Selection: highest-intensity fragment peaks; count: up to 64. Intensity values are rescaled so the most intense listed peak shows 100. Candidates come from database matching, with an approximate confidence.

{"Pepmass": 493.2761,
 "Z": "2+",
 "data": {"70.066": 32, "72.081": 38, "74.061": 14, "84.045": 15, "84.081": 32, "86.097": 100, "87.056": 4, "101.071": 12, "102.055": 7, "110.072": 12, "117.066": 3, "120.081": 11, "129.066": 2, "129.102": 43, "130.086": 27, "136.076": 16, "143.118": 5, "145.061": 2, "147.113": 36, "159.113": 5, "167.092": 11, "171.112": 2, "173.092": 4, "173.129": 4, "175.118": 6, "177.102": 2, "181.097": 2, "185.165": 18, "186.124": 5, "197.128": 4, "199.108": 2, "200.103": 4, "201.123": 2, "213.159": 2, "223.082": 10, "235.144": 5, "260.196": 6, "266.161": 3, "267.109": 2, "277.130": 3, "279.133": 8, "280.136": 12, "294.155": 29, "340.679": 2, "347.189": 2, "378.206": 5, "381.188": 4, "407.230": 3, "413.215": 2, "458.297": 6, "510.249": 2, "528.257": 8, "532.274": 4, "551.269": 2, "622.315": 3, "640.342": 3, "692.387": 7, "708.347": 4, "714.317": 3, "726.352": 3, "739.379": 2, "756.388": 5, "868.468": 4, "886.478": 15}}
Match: VH(+57.02)SFPTLK
ID confidence: very likely
Precursor mass error: -1.6 ppm; Backbone bonds with an ion: 6 of 7; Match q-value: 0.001; From protein: Protein disulfide-isomerase (P4hb, P09103); Protein positions: 439-446; Species: Mus musculus; Measured neutral mass: 984.538 Da; Stretches of unproven order: P5-T6
Peak identities: Imm-P 70.066, Imm-V 72.081, Imm-T 74.061, Imm-K-NH3 84.081, Imm-L/I 86.097, Imm-H 110.072, Imm-F 120.081, y1-H2O 129.102, y1-NH3 130.086, y1 147.113, int(PT-CO) 171.112, int(PT-H2O) 181.097, int(PT) 199.108, y2 260.196, a2 266.161, b2 294.155, b3 381.188, y4 458.297, b4-H2O 510.249, b4 528.257, b6-H2O 708.347, b6 726.352, y7-H2O 868.468, y7 886.478

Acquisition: Taxon: Mus musculus. Sample details: strain: NOD; material: pancreatic islets. The protein sample was treated with trypsin for digestion. For these measurements the instrument was timsTOF. Where isotope peaks gave a fragment's charge, it was converted to its singly charged m/z.